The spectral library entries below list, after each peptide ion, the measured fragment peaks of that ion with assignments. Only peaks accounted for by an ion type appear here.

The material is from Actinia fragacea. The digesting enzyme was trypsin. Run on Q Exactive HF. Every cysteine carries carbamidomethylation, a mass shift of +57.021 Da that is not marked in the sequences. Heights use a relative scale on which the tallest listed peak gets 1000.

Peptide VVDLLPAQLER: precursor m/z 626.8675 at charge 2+
101.07 / 12 = immonium Q
102.06 / 28 = immonium E
171.15 / 216 = a2
175.12 / 57 = y1
199.14 / 106 = b2
199.18 / 16 = internal-LL-CO
201.12 / 54 = internal-DL-CO
227.18 / 26 = internal-LL
229.12 / 59 = internal-DL
297.16 / 27 = internal-PAQ
314.17 / 359 = b3
328.19 / 95 = internal-VDL
342.20 / 80 = internal-DLL
357.20 / 34 = y6^2+
399.26 / 83 = a4
410.24 / 13 = internal-LPAQ
417.24 / 10 = y3
427.25 / 111 = b4
441.27 / 75 = internal-VDLL
512.34 / 21 = a5
539.28 / 12 = internal-PAQLE
540.34 / 13 = b5
616.34 / 26 = y5
696.36 / 40 = y6-NH3
713.39 / 1000 = y6
826.48 / 152 = y7
939.56 / 89 = y8
1054.59 / 303 = y9
1153.65 / 11 = y10
1154.66 / 13 = y10 M+1
Confidence in the match: 99%